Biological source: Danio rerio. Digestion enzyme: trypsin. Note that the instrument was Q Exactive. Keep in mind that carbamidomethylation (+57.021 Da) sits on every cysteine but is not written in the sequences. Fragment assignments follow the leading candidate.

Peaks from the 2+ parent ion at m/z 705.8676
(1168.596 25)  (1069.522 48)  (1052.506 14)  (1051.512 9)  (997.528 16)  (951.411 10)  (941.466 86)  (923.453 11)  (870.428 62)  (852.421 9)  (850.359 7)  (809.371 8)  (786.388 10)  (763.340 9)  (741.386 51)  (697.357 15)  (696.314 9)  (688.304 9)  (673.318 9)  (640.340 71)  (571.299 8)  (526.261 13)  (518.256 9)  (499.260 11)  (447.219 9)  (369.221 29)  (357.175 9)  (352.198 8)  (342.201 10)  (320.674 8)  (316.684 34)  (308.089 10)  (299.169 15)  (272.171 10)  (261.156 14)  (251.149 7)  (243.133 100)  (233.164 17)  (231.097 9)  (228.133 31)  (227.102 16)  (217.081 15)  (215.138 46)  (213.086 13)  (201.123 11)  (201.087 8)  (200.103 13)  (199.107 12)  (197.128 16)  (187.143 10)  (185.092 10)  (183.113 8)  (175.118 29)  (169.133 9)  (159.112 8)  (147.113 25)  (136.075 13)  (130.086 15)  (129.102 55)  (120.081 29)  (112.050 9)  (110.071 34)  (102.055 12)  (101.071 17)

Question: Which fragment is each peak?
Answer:
175.118 y1 +R
272.171 y2 +P
369.221 y3 +P
640.340 y6 +PSS
320.674 y6(2+)
741.386 y7 +T
870.428 y8 +E
941.466 y9 +A
1069.522 y10 +Q
1168.596 y11 +V
243.133 b2 +LE
342.201 b3 +V
352.198 y3-17
526.261 y5-17
852.421 y8-18
923.453 y9-18
1051.512 y10-18
1052.506 y10-17
215.138 a2
185.092 internal-PS
199.107 internal-TP
200.103 internal-QA
201.087 internal-AE
213.086 internal-ET-18
228.133 internal-VQ
231.097 internal-ET
299.169 internal-VQA
357.175 internal-EVQ
101.071 immonium Q
102.055 immonium E

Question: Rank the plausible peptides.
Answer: LEVQAETPSSPPR
Estimated confidence: 99%

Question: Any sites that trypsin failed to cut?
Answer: Count: 0.

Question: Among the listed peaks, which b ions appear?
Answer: b2 and b3.